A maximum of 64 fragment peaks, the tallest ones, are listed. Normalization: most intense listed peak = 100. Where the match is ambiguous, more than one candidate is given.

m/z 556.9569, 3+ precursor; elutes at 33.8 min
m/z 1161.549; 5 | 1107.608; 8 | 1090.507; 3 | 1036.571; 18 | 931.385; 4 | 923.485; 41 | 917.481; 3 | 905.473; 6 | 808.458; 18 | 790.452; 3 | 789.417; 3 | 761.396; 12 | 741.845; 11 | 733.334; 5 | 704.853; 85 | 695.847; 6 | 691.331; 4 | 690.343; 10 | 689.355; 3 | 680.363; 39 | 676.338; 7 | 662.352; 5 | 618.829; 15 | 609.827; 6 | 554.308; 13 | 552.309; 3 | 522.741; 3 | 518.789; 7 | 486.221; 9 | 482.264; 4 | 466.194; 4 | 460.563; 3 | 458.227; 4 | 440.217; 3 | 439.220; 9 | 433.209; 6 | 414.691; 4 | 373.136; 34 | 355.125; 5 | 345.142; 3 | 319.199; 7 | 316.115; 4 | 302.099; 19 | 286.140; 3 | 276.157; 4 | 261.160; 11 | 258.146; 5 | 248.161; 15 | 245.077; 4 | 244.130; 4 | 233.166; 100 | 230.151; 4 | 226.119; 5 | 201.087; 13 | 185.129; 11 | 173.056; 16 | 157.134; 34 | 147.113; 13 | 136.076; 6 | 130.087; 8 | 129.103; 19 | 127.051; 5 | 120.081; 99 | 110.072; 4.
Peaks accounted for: 147.113 -> y1 +K; 248.161 -> y2 +T; 319.199 -> y3 +A; 482.264 -> y4 +Y; 680.363 -> y6 +PT; 808.458 -> y7 +K; 923.485 -> y8 +D; 1036.571 -> y9 +I; 518.789 -> y9^2; 1107.608 -> y10 +A; 554.308 -> y10^2; 618.829 -> y11^2 +E; 676.338 -> y12^2 +D; 704.853 -> y13^2 +G; 761.396 -> y14^2 +I; 261.160 -> b2 +FI; 433.209 -> b4 +GD; 129.103 -> y1-H2O; 130.087 -> y1-NH3; 230.151 -> y2-H2O; 662.352 -> y6-H2O; 790.452 -> y7-H2O; 905.473 -> y8-H2O; 609.827 -> y11-H2O^2; 695.847 -> y13-H2O^2; 233.166 -> a2; 157.134 -> internal AI-CO; 173.056 -> internal GD; 185.129 -> internal AI; 201.087 -> internal EA; 244.130 -> internal DK; 245.077 -> internal DE; 286.140 -> internal IGD; 302.099 -> internal GDE; 316.115 -> internal DEA; 373.136 -> internal GDEA; 120.081 -> Imm-F; 136.076 -> Imm-Y
Peptide candidates:
- FIGDEAIDKPTYATK (99%)
Chemical formula: C76H117N17O25; Precursor error: +4.9 ppm; From protein: Actin-related protein 3B (ACTR3B, Q9P1U1); Position in protein: 61-75; Precursor neutral mass: 1667.849 Da

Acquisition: The analysed material came from Homo sapiens. The data were collected using HCD fragmentation.